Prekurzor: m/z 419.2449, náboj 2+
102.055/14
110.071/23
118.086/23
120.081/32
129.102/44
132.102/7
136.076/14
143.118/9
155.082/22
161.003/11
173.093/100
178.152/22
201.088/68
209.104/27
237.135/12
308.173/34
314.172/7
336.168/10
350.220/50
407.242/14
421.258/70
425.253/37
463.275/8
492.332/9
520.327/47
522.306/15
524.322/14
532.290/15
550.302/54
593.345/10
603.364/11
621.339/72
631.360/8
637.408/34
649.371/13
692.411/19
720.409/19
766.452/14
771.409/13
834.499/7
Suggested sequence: AELVHAVV - high
Mods: none
Molecular formula: C38H64N10O11
Theoretical neutral mass: 836.4756 Da
Share of listed intensity explained: 72%
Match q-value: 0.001
Order taken from the database: none
Peak assignments: a2 (173.093) | b6 (621.339) | internal LVHA (421.258) | b2 (201.088) | b5 (550.302) | internal LVH (350.220) | y4 (425.253) | y6 (637.408) | internal VHA (308.173) | internal HA (209.104) | immonium H (110.071) | y1 (118.086) | b7 (720.409) | a7 (692.411) | b5-H2O (532.290) | a5 (522.306) | immonium E (102.055) | y4-H2O (407.242) | y7 (766.452) | y5 (524.322) | internal VH (237.135) | a6 (593.345) | b3 (314.172)

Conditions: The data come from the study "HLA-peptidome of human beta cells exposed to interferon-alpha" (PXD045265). The sample derives from Homo sapiens. Immunopeptidomics of the human ECN90 beta-cell line, resting or exposed to interferon-alpha, to see how the cytokine changes the HLA class I peptide repertoire. Only interferon-alpha-treated runs are present in this subset, with biological replicates split into odd and even HPLC fractions. Sample conditions: strain: ECN90 beta-cell line; material: pancreatic beta cells; treatment: interferon-alpha; fraction: odd HPLC fractions pool. Note that the peptides were measured with no protease digestion. Spectrometer: Q Exactive HF.